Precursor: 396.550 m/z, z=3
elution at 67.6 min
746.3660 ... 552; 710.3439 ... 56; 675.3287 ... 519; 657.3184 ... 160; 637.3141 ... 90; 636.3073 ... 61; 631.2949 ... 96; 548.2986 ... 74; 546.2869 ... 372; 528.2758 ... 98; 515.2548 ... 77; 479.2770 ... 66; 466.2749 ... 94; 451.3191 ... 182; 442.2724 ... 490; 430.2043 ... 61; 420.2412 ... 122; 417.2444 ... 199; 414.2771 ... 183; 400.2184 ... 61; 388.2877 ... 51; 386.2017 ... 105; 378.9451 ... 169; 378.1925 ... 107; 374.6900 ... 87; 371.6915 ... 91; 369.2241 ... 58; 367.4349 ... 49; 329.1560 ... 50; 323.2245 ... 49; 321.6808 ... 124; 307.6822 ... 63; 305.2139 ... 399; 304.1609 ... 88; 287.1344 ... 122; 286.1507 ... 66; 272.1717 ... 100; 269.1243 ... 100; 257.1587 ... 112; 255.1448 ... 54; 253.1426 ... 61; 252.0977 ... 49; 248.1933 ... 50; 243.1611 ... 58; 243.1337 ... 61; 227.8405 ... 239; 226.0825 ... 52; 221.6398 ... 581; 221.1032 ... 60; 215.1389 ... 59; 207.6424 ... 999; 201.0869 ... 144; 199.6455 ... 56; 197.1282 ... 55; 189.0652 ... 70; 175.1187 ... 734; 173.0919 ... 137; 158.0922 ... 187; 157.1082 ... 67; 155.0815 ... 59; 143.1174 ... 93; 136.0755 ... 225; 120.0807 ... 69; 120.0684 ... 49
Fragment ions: 157.1082 -> y1-H2O | 158.0922 -> y1-NH3 | 173.0919 -> internal-AE-CO | 175.1187 -> y1 | 201.0869 -> internal-AE | 215.1389 -> internal-EL-CO | 221.6398 -> b1(2+) | 243.1337 -> internal-EL | 257.1587 -> b2(2+) | 286.1507 -> y2-H2O | 287.1344 -> y2-NH3 | 304.1609 -> y2 | 305.2139 -> tag ion | 321.6808 -> b3(2+) | 386.2017 -> b4(2+) | 400.2184 -> y3-NH3 | 414.2771 -> a1 | 417.2444 -> y3 | 442.2724 -> b1 | 528.2758 -> y4-H2O | 546.2869 -> y4 | 657.3184 -> y5-H2O | 675.3287 -> y5 | 746.3660 -> y6
Peptide: (+304.21)-HAEELER (0.99)
PTMs: a TMTpro tag on the N-terminus
Matched intensity: 57%
Bond coverage: 6 of 6
Residues the ladder does not order: none

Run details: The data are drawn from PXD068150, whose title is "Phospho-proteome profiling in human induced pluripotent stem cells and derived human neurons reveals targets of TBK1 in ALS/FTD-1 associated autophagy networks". The sample comes from Homo sapiens. Cell pellets lysed in guanidine HCl, reduced, alkylated, LysC/trypsin digested, TMTpro 18-plex labelled and pooled; TiO2 phosphopeptide enrichment with flow-through kept; high-pH reversed-phase fractionation; Orbitrap LC-MS/MS with HCD MS2. Sample conditions: method: TMTpro 18-plex, Orbitrap HCD MS2. The protein sample was treated with trypsin for digestion. Tandem mass spectra were obtained by HCD.